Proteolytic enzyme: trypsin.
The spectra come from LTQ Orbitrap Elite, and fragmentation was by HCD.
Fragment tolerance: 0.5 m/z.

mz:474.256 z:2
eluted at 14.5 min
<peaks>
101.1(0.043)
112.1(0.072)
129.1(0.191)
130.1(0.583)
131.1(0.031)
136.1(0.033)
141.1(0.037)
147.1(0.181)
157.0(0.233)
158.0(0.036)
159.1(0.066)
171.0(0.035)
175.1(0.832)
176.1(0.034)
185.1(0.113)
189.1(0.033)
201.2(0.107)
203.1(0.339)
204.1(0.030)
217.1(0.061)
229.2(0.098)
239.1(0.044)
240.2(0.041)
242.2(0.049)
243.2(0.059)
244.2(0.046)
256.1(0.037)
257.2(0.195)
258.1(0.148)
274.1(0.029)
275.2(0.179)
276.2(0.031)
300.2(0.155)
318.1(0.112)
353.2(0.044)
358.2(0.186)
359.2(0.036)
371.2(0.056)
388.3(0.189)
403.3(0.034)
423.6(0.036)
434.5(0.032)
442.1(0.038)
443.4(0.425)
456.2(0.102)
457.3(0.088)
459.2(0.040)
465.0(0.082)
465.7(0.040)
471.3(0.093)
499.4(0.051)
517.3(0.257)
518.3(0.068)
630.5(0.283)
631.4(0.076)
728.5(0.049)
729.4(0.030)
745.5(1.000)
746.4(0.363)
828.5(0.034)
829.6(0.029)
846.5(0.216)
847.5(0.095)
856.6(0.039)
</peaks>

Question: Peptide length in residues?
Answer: 8 amino acid residues.

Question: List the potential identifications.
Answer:
#1 TTDIELQK (very strong, 99%)

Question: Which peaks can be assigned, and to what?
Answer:
ion	m/z
y1-H2O	129.1
y1-NH3	130.1
y1	147.1
a2	175.1
b2-H2O	185.1
b2	203.1
y2-H2O	257.2
y2	275.2
b3-H2O	300.2
b3	318.1
y3-NH3	371.2
y3	388.3
y4-H2O	499.4
y4	517.3
y4 M+1	518.3
y5	630.5
y5 M+1	631.4
y6-NH3	728.5
y6-NH3 M+1	729.4
y6	745.5
y6 M+1	746.4
y7-H2O	828.5
y7	846.5
y7 M+1	847.5

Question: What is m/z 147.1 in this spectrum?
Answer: The ion at m/z 147.1 is y1, corresponding to the last residue (K), charge 1+.

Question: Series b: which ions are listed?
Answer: b2 and b3.

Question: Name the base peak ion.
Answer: Peak at m/z 745.5, assigned y6: the last 6 residues (DIELQK), charge 1+.